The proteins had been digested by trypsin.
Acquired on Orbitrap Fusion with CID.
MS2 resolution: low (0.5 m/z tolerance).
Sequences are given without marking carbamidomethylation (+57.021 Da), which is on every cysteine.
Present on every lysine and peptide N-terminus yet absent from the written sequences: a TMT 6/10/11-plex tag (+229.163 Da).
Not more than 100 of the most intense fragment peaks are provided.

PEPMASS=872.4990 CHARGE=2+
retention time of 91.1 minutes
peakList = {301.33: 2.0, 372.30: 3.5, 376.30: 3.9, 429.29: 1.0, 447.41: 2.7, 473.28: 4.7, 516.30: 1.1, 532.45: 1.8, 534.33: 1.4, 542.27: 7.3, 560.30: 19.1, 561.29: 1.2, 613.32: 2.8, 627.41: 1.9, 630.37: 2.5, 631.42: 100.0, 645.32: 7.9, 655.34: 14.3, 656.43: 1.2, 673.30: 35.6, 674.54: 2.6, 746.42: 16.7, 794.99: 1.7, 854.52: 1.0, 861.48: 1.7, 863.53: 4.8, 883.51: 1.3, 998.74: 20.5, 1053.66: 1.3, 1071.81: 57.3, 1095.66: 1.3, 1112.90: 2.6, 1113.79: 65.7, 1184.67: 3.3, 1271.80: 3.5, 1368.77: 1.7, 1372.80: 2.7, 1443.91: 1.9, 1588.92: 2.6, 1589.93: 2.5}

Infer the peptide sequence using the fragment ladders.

Precursor at m/z 872.4990 and 2+, hence neutral mass 1742.983 Da.

Beginning at water plus a proton (19.018), read the y ions from the C-terminus:
y1 376.30: +357.28 = K(+229.16)
y2 447.41: +71.11 = A
y3 534.33: +86.92 = S
y4 631.42: +97.09 = P
y5 746.42: +115.00 = D
y 1071.81: +325.39 = a gap (residues unknown)
y 1184.67: +112.86 = L/I
y 1271.80: +87.13 = S
y 1372.80: +101.00 = T
Beyond the last y ion, up to the whole peptide (MH+): 371.19 = perhaps A + A, after taking off the terminal +229.16

The b ladder begins at 1.007 (a proton) and is read from the N-terminus:
b1 301.33: +300.32 = A with the terminal +229.16
b2 372.30: +70.97 = A
b3 473.28: +100.98 = T
b4 560.30: +87.02 = S
b5 673.30: +113.00 = L/I
b7 883.51: +210.21 = a gap that could be L/I + P
b8 998.74: +115.23 = D
b9 1113.79: +115.05 = D
b 1368.77: +254.98 = a gap that could be R + V
Remainder from the last b ion to MH+ minus water: 357.21 = K(+229.16)

That gives AATSL[210.21]DDPSAK; these steps do not settle the rest. Read L as L or I.

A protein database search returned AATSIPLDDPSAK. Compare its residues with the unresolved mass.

The gap of 210.21 is PL, calculated 210.137.
Whole peptide: calculated 1742.982 Da, measured 1742.983.

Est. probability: 0.99
Assignments: 301.33 [b1], 372.30 [b2], 376.30 [y1], 447.41 [y2], 473.28 [b3], 534.33 [y3], 542.27 [b4-H2O], 560.30 [b4], 561.29 [b4 isotope], 613.32 [y4-H2O], 631.42 [y4], 645.32 [a5], 655.34 [b5-H2O], 656.43 [b5-H2O isotope], 673.30 [b5], 746.42 [y5], 863.53 [parent-H2O 2+], 883.51 [b7], 998.74 [b8], 1053.66 [y8-H2O], 1071.81 [y8], 1095.66 [b9-H2O], 1113.79 [b9], 1184.67 [y9], 1271.80 [y10], 1368.77 [b12], 1372.80 [y11]